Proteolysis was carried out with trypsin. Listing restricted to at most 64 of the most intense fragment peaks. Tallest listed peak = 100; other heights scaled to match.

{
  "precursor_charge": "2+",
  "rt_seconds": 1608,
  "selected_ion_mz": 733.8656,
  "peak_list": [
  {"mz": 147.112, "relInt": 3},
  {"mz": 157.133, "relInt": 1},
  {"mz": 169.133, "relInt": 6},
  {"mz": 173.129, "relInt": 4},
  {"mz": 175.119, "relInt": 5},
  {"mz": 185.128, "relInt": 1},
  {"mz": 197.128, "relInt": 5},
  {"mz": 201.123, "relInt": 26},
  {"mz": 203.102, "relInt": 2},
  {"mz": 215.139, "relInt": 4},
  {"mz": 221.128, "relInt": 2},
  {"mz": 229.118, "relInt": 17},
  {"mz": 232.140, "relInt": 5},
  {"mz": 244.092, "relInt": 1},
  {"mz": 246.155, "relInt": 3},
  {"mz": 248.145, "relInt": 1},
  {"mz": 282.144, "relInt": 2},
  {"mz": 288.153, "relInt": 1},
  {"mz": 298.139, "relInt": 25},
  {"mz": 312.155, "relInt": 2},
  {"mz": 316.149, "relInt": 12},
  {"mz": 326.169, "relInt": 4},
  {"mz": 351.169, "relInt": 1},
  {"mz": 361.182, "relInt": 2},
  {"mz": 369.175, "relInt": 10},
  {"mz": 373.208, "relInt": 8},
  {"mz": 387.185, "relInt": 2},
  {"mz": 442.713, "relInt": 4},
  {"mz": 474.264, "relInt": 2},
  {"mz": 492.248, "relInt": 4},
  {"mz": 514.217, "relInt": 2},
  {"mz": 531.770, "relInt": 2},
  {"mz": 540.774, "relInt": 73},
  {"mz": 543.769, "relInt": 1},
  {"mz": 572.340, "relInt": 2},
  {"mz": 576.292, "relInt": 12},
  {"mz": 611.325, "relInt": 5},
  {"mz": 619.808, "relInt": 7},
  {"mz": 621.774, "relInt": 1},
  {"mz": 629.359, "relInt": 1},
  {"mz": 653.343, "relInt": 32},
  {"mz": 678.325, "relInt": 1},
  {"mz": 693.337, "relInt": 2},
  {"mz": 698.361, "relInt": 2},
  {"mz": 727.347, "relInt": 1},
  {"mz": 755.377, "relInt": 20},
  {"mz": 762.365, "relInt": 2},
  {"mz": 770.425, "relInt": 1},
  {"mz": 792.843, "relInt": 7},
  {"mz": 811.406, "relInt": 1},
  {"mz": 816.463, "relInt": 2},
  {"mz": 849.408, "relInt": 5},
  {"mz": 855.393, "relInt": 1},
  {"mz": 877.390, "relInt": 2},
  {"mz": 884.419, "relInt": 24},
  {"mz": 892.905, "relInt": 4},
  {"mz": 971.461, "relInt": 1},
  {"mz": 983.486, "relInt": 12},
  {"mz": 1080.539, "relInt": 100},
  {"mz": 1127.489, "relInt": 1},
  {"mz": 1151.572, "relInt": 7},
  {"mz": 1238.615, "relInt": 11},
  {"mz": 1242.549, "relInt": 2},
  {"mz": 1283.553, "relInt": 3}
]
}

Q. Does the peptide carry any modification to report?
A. No, none.

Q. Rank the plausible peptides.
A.
1. DLSAPVEGSHLEGR | secure

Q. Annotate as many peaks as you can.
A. internal-PV-CO (169.133), y1 (175.119), internal-PV (197.128), a2 (201.123), b2 (229.118), y2 (232.140), a3 (288.153), b3-H2O (298.139), b3 (316.149), internal-PVE (326.169), y3 (361.182), b4-H2O (369.175), b4 (387.185), y8++ (442.713), y4 (474.264), y9++ (492.248), y10-H2O++ (531.770), y10++ (540.774), y11++ (576.292), y5 (611.325), y12++ (619.808), y6 (698.361), y7 (755.377), y8 (884.419), y9 (983.486), y10 (1080.539), y11 (1151.572), y12 (1238.615)